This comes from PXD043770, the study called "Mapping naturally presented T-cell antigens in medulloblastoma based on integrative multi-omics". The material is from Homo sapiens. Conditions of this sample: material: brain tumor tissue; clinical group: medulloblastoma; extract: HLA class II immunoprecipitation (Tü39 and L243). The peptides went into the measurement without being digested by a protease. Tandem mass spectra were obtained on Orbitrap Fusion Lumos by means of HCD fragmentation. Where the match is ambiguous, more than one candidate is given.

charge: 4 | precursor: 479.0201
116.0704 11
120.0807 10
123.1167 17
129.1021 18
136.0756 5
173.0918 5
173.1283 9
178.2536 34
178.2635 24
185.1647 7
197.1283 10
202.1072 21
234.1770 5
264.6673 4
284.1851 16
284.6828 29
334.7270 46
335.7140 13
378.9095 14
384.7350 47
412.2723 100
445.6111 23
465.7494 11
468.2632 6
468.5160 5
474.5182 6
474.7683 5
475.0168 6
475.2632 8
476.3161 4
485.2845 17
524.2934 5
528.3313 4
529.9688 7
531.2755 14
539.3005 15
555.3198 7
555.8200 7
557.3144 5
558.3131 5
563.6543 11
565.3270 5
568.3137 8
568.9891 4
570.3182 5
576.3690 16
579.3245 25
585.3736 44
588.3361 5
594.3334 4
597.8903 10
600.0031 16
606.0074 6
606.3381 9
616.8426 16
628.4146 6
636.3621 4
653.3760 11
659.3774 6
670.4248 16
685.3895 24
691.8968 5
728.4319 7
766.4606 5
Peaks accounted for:
116.0704  y1
173.0918  y2
531.2755  y5
659.3774  y6
529.9688  y14^3
563.6543  y15^3
579.3245  b10^2
691.8968  b12^2
600.0031  b16^3
570.3182  b10-H2O^2
197.1283  a2
474.5182  parent-H2O^4
474.7683  parent-NH3^4
136.0756  imm. Y
475.0168  parent-NH3^4 isotope
475.2632  parent-NH3^4 2nd isotope
Suggested sequence: (pyro)-QLTGYRVRVTPKEKTGP, fairly confident, 90%
Chemical formula: C85H141N25O25 | Share of listed intensity explained: 17% | Backbone bonds with an ion: 7 of 16 | Residues whose order the peaks leave open: Q1-L2, G4-T10, E13-T15